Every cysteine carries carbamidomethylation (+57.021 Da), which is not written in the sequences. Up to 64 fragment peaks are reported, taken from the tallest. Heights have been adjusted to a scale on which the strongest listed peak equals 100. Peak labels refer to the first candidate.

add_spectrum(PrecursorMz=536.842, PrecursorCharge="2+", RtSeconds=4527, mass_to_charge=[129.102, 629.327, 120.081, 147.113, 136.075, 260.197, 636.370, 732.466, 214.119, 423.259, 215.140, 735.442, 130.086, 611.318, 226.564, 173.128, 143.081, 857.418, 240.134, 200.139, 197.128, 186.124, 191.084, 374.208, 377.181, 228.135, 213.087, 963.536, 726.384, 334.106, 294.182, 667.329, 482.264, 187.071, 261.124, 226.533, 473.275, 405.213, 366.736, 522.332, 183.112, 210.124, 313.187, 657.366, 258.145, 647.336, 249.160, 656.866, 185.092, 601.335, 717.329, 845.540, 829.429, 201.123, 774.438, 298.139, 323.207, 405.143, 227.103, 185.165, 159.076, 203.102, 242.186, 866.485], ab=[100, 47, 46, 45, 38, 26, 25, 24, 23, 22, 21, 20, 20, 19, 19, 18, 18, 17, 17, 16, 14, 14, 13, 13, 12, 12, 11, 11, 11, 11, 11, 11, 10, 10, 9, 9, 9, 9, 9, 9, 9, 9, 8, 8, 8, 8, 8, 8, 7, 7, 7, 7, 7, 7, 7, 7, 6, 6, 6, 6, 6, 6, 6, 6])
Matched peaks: 129.10: y1-H2O; 147.11: y1; 136.08: imm(Y); 260.20: y2; 732.47: y6; 130.09: y1-NH3; 200.14: a2; 374.21: internal IPY; 228.14: b2; 473.28: internal VIPY; 366.74: y6 2+; 210.12: b2-H2O; 601.34: b5; 323.21: b3-H2O; 242.19: y2-H2O
Match: QVIPYIVLK - 99%
PTMs: none; Monoisotopic mass: 1071.6692 Da; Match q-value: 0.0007; Measured neutral mass: 1071.669 Da; Stretches of unproven order: Q1-V2, P4-Y5, I6-V7
Probable second peptide in the scan: ELEKFPMVNVYLK (3+), giving 423.26: y3; 522.33: y4; 636.37: y5; 647.34: b5; 735.44: y6; 866.49: y7; 963.54: y8

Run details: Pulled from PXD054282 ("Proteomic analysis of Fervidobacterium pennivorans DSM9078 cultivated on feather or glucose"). Taxonomy: Fervidobacterium pennivorans DSM 9078. Recorded for this sample: strain: DSM 9078; genome: CP003260. The peptides come from proteins digested with trypsin. The spectra were recorded on Orbitrap Exploris 480.